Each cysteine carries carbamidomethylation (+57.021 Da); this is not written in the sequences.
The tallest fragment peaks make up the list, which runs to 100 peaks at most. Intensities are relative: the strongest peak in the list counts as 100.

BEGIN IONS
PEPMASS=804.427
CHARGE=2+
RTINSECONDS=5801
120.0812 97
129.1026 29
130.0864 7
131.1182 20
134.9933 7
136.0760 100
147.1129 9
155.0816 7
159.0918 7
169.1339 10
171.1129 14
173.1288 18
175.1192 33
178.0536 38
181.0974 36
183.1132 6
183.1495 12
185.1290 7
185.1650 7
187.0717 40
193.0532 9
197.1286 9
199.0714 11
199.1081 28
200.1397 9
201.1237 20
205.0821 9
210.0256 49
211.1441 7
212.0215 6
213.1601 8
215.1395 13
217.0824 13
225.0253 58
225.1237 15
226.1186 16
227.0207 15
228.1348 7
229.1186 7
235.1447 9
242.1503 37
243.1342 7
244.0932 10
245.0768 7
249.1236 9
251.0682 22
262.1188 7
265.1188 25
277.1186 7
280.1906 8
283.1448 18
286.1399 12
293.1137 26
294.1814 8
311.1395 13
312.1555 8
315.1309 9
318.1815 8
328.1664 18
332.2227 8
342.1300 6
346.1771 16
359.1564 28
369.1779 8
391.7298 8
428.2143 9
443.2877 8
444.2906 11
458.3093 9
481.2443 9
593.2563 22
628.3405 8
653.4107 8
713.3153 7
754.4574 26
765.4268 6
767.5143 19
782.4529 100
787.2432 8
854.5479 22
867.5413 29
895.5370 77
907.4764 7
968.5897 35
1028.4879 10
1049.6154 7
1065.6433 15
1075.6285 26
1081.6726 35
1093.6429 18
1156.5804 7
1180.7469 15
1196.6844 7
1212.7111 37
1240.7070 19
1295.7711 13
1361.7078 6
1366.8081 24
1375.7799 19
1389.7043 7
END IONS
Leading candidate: RVILGNELPTFYEG
Estimated confidence: probable, 90%
Elemental formula: C74H114N18O22
Matched intensity: 36%
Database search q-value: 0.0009
Matched peaks:
120.0812 → immonium F
136.0760 → immonium Y
187.0717 → y2-H2O
205.0821 → y2
328.1664 → int. PTF-H2O
346.1771 → int. PTF
391.7298 → b7 2+
653.4107 → b6
713.3153 → y6
754.4574 → a7
765.4268 → b7-NH3
782.4529 → b7
867.5413 → a8
895.5370 → b8
1065.6433 → a10
1075.6285 → b10-H2O
1093.6429 → b10
1212.7111 → a11
1240.7070 → b11
Further peaks fit a co-eluting peptide: LQADVLNSPLVIVAR (2+), giving y1 175.1192, b2 242.1503, b4 428.2143, y4 458.3093, y7 767.5143, y8 854.5479, y9 968.5897, y10 1081.6726, y11 1180.7469, y12 1295.7711, y13 1366.8081

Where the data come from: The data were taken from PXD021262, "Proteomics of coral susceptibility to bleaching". The sample: organism: Montipora capitata; material: coral tissue and skeletal matrix. Digestion was done with trypsin. The spectra come from Q Exactive, and fragmentation was by HCD.